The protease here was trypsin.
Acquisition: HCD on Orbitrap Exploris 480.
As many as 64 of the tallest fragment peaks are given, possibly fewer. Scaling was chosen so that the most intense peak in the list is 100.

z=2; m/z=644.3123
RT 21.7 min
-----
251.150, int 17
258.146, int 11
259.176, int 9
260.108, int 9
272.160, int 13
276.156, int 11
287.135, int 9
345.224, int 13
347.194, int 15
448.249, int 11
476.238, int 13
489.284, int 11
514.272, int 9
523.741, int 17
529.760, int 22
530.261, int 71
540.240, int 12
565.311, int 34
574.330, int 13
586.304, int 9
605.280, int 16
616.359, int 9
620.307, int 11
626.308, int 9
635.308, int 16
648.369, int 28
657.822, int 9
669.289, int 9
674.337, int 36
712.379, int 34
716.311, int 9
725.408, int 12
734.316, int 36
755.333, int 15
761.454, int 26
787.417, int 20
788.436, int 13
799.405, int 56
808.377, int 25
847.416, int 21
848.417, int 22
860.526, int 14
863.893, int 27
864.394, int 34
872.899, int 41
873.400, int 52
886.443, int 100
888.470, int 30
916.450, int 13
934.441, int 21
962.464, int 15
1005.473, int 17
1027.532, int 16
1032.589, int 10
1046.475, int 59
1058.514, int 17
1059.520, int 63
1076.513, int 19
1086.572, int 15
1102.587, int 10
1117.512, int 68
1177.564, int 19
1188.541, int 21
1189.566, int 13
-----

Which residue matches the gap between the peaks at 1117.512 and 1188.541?
The step is 71.029; alanine (A) has residue mass 71.037 and matches it.

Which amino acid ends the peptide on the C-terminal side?
R (arginine).

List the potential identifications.
VAAC[+57.0215]SSFGYGLR [almost certain]

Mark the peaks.
- 886.443: y8
- 1117.512: y10
- 1046.475: y9
- 799.405: y7
- 565.311: y5
- 712.379: y6
- 1188.541: y11
- 523.741: y9^2
- 635.308: p-18^2
- 345.224: y3

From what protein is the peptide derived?
Beta-ketoacyl synthase family protein (MXAN_5868, Q1D018), residues 275 to 286.

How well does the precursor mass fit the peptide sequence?
The calculated value is m/z 644.3112, and the resulting error is +1.8 ppm.

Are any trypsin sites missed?
No, none.